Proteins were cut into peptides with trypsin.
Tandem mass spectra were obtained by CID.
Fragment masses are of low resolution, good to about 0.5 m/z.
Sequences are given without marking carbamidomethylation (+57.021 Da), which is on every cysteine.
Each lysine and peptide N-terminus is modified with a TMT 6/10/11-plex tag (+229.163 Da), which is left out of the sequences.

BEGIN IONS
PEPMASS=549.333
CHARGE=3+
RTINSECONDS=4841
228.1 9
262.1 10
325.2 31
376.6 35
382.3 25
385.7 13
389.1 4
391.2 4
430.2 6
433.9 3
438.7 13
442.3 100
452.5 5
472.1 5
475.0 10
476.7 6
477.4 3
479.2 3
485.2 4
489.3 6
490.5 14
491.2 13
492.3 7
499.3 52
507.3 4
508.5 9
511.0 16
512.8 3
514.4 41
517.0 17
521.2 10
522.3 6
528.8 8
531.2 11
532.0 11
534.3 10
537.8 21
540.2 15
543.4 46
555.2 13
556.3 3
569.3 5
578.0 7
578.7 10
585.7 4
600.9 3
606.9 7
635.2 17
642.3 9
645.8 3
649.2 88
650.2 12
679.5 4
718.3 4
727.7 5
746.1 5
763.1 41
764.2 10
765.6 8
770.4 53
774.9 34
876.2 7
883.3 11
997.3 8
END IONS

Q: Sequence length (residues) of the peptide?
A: Residues: 12.

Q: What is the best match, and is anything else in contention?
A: IVISQLNPYTLR
Confidence: 99%

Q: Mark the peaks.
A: 442.3 [b6(2+) or b2], 649.2 [y5], 770.4 [b5], 499.3 [b7(2+)], 543.4 [precursor-H2O(3+)], 763.1 [y6], 325.2 [y5(2+)], 382.3 [y6(2+)], 438.7 [y7(2+)], 555.2 [b3], 385.7 [b5(2+)], 650.2 [y5 isotope], 883.3 [b6], 764.2 [y6 isotope], 642.3 [b4], 997.3 [b7], 876.2 [y7], 389.1 [y3], 556.3 [b3 isotope]

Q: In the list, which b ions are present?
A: b3, b4, b5, b6 and b7.

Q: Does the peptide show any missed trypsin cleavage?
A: No, none.

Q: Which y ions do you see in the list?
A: y3, y5, y6 and y7.